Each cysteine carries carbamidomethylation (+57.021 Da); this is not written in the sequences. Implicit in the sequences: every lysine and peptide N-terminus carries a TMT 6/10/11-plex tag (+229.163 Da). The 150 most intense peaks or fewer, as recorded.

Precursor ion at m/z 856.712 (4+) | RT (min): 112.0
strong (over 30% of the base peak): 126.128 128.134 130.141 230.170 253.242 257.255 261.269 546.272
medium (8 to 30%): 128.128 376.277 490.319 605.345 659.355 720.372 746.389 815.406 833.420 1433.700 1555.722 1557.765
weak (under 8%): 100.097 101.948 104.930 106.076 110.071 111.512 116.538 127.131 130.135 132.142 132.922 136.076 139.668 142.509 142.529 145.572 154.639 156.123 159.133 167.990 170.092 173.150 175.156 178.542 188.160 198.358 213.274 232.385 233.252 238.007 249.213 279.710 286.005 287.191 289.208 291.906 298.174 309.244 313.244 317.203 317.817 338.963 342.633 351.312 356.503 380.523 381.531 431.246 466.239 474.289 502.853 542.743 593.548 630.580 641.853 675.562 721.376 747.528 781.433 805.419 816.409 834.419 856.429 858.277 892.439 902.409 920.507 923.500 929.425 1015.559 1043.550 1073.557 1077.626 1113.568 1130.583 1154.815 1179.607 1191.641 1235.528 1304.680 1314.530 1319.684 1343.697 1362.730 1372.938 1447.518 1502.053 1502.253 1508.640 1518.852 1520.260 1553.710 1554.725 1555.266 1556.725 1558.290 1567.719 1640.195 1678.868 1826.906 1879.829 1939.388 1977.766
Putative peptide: SNDLSSPLSTSDKDALQEKDDNK - firm, 99%
PTMs: only the fixed ones
Calculated mass: 3422.8188 Da
Cleavages seen: 15 of 22
Source protein: SCO-spondin (MGAL_10B040589, A0A8B6DPQ0)
Protein positions: 2124-2146
Order not shown by the fragments: P7-L8, T10-D12, K13-D14, A15-E18
Peak annotations:
128.134,tag reporter
126.128,tag reporter
230.170,tag ion
130.141,tag reporter
546.272,b3
833.420,b6
746.389,b5
490.319,y2
1433.700,b12
659.355,b4
720.372,y4
815.406,b6-H2O
605.345,y3
376.277,y1
128.128,tag reporter
130.135,tag reporter
1043.550,b8
317.203,b1
1130.583,b9
816.409,b6-H2O iso1
1518.852,y9
431.246,b2
1077.626,y5
834.419,b6 iso1
1113.568,b9-NH3
1015.559,a8
298.174,internal SPL
289.208,a1
721.376,y4 iso1
127.131,tag reporter

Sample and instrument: The sample was taken from Mytilus galloprovincialis. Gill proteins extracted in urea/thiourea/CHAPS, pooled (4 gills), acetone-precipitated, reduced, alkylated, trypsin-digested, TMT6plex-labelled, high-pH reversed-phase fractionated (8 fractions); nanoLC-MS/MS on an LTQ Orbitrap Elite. The sample: run type: fraction series; material: gills; mixed conditions: control, solvent control (acetone) and TDCPP 10 µg/L at 7 and 28 days; extract: high pH reversed-phase peptide fraction; fraction: fraction 4. The proteins underwent trypsin digestion. Instrument for these spectra: LTQ Orbitrap Elite.